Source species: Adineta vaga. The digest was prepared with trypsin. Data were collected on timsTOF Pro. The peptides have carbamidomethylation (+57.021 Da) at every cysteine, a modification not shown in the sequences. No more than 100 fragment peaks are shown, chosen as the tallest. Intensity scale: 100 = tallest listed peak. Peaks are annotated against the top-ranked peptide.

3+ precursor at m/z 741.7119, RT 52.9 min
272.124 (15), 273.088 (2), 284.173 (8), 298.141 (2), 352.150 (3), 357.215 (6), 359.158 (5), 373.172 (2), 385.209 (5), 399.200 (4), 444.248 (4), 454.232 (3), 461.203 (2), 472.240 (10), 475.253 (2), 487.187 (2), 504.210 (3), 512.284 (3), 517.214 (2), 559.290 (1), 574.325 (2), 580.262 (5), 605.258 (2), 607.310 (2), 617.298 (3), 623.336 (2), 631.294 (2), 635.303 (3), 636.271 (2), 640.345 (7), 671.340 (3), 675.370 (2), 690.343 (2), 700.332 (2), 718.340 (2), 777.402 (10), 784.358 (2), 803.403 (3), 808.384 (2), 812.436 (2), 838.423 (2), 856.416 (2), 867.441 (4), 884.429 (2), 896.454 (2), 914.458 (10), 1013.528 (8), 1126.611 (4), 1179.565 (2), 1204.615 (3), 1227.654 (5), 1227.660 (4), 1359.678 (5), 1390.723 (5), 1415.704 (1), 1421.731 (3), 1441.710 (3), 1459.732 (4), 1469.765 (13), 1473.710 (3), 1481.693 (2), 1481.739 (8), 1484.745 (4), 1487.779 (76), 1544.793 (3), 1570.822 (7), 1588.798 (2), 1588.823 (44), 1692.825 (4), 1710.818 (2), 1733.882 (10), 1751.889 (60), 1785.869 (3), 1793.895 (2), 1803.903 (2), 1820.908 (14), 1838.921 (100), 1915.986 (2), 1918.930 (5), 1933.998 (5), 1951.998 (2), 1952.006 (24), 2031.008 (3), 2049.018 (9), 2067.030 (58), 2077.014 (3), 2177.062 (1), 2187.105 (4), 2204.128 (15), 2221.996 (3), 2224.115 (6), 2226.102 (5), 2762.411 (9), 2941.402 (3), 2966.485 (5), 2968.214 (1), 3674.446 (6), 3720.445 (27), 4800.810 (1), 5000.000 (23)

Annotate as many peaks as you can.
y2 284.17
y3 399.20
y4 512.28
y5 640.35
y6 777.40
y7 914.46
y8 1013.53
y9 1126.61
y10 1227.66
y11 1390.72
y12 1487.78
y13 1588.82
y14 1751.89
y15 1838.92
y16 1952.01
y17 2067.03
b3 272.12
b4 385.21
b5 472.24
b6 635.30
b18 2077.01
y7-H2O 896.45
y12-H2O 1469.77
y13-H2O 1570.82
y14-H2O 1733.88
y14-H2O++ 867.44
y15-H2O 1820.91
y16-H2O 1934.00
y17-H2O 2049.02
b5-H2O 454.23
b6-H2O 617.30
b7-H2O 718.34
a4 357.22
a5 444.25
a6 607.31
int(SYT) 352.15
int(PYTI) 475.25
int(PYTIV) 574.33

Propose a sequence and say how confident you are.
GVDLSYTPYTIVHHQLDHK
Conf.: 99%

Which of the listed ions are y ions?
y2, y3, y4, y5, y6, y7, y8, y9, y10, y11, y12, y13, y14, y15, y16 and y17.

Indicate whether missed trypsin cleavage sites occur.
Count: 0.